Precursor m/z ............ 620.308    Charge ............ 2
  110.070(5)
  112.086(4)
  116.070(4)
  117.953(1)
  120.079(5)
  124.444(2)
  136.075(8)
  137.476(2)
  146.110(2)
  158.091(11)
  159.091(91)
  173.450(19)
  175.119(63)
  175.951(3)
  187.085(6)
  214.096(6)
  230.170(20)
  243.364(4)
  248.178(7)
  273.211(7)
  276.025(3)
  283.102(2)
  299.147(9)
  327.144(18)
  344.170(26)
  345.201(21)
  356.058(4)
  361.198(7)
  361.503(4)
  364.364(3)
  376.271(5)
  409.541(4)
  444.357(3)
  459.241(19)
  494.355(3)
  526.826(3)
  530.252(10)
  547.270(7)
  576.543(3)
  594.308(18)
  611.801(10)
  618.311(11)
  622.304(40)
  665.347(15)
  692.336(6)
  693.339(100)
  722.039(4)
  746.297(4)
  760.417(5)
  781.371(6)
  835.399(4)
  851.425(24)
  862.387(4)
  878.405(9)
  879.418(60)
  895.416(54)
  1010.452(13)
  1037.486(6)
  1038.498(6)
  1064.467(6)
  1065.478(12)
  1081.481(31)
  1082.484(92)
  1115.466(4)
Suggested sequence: [TMT6plex]-DNYAWWR
Reliability: confident, 99%
Not ruled out: none
Modifications: a TMT 6/10/11-plex tag on the N-terminus
Chemical formula: C56[13C]4H79N14[15N]O14
Calculated mass: 1238.6035 Da
Share of listed intensity explained: 67%
Bond coverage: 6 of 6
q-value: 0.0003
Residues whose order the peaks leave open: none
Assigned peaks: 693.34 = b4, 159.09 = imm W, 175.12 = y1, 879.42 = b5, 895.42 = y6, 622.30 = b3, 344.17 = y2-NH3, 851.43 = a5, 345.20 = b1, 230.17 = intact tag, 459.24 = b2, 594.31 = a3, 665.35 = a4, 1065.48 = b6, 618.31 = y4, 158.09 = y1-NH3, 611.80 = prec-NH3²⁺, 530.25 = y3-NH3, 878.41 = y6-NH3, 136.08 = imm Y, 361.20 = y2, 547.27 = y3, 781.37 = y5, 862.39 = b5-NH3, 112.09 = imm R-NH3

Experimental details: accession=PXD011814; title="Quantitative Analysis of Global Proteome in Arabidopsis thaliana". Species of origin: Arabidopsis thaliana. Proteins were cut into peptides with trypsin. Spectra were acquired by HCD fragmentation; the instrument was Q Exactive.